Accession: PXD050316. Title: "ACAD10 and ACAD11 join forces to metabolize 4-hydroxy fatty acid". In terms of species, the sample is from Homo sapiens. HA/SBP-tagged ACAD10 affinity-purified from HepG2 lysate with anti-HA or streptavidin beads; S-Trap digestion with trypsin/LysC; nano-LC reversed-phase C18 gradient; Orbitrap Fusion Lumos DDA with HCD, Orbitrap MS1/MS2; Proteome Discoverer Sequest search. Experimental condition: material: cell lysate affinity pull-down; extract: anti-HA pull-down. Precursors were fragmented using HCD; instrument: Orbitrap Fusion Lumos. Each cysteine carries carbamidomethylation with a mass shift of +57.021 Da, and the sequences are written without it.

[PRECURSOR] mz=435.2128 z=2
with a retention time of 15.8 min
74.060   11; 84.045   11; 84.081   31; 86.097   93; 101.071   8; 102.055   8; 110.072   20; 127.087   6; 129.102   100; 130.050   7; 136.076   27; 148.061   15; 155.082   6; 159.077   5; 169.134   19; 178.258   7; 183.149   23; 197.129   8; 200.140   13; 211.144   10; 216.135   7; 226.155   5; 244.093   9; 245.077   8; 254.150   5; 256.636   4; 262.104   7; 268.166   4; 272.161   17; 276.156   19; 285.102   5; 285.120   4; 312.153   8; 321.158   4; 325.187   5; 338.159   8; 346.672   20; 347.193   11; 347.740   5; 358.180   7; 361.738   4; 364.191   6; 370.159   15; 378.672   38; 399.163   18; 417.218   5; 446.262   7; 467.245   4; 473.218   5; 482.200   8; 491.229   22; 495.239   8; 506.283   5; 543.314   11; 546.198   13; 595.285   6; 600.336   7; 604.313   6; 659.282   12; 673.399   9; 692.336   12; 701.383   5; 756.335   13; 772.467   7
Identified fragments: imm(Q-NH3) at 84.05, imm(L/I) at 86.10, imm(Q) at 101.07, imm(H) at 110.07, a2 at 183.15, b2 at 211.14, y2-H2O at 244.09, y2-NH3 at 245.08, y2 at 262.10, y6-CH4SO^2 at 346.67, internal-PIM(ox) at 358.18, y6-NH3^2 at 370.16, y6^2 at 378.67, y3 at 399.16, y4-CH4SO at 482.20, internal-PIM(ox)H at 495.24, y4 at 546.20, y5-CH4SO at 595.29, y5 at 659.28, y6-CH4SO at 692.34, y6 at 756.34
Call: LPIM(ox)HQD
How sure: 98%
Runners-up: none
Modified residues: oxidation on M4; Formula: C37H60N10O12S; Monoisotopic mass: 868.4113 Da; Matched intensity: 43%; Precursor neutral mass: 868.411 Da